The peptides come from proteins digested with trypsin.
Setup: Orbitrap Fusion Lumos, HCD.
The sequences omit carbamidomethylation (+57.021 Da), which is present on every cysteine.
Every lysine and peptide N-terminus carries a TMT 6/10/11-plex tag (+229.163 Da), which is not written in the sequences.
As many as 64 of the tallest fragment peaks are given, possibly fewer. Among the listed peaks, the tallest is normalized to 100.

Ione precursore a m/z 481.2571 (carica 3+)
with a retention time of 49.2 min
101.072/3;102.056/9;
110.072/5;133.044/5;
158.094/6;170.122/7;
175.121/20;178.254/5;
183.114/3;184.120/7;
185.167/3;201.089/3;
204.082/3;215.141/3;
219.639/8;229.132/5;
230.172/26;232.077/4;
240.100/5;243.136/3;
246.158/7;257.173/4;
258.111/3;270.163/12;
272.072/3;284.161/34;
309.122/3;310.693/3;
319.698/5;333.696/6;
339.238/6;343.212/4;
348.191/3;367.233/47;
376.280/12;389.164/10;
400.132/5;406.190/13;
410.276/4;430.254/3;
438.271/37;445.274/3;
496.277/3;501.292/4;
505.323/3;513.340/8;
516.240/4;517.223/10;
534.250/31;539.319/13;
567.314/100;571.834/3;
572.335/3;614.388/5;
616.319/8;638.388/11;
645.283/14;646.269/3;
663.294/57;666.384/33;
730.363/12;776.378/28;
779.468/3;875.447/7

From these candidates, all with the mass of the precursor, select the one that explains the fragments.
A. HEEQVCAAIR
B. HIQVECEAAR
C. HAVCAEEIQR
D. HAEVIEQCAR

HAEVIEQCAR, choice D. Count the b and y ions that match: 4 for A, 4 for B, 5 for C and 16 for D.

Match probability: 0.99
Interpreted peaks:
Imm-Q 101.07
Imm-E 102.06
Imm-H 110.07
Imm-C(cam) 133.04
y1-NH3 158.09
y1 175.12
b1++ 184.12
int. AE 201.09
int. CA-CO 204.08
int. IE-CO 215.14
b2++ 219.64
y2-NH3 229.13
cleaved tag 230.17
int. CA 232.08
int. EQ-H2O 240.10
int. IE 243.14
y2 246.16
int. EQ 258.11
b3++ 284.16
b4++ 333.70
a1 339.24
b1 367.23
y3-NH3 389.16
y3 406.19
a2 410.28
b2 438.27
y4-H2O 516.24
y4-NH3 517.22
y4 534.25
a3 539.32
b3 567.31
a4 638.39
y5-H2O 645.28
y5-NH3 646.27
y5 663.29
b4 666.38
y6 776.38
b5 779.47
y7 875.45